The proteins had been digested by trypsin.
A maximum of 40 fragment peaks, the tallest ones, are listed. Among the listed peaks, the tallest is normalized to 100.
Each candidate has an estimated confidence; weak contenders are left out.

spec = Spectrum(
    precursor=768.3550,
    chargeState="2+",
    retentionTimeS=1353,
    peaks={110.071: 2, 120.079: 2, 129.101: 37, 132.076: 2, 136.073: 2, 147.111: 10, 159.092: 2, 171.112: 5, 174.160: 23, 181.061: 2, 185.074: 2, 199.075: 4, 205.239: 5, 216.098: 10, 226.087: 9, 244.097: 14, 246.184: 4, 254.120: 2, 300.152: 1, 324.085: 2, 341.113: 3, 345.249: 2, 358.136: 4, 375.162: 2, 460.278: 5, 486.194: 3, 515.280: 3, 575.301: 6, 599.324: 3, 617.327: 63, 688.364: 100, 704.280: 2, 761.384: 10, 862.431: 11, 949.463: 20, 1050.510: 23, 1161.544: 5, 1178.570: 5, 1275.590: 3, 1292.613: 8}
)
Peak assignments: [(129.10, "y1-18"), (147.11, "y1"), (159.09, "imm. W"), (216.10, "a2"), (246.18, "y2"), (341.11, "b3-17"), (345.25, "y3"), (358.14, "b3"), (460.28, "y4"), (486.19, "b4"), (575.30, "y5"), (761.38, "y6"), (862.43, "y7"), (949.46, "y8"), (1050.51, "y9"), (1161.54, "y10-17"), (1178.57, "y10"), (1275.59, "y11-17"), (1292.61, "y11")]
Candidate: NENQTSTWDDVVK
Confidence in the match: 0.99
Formula: C64H98N18O26; Error: +3.6 ppm; Explained intensity: 41%; Backbone bonds with an ion: 11 of 12; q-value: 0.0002; Neutral mass: 1534.695 Da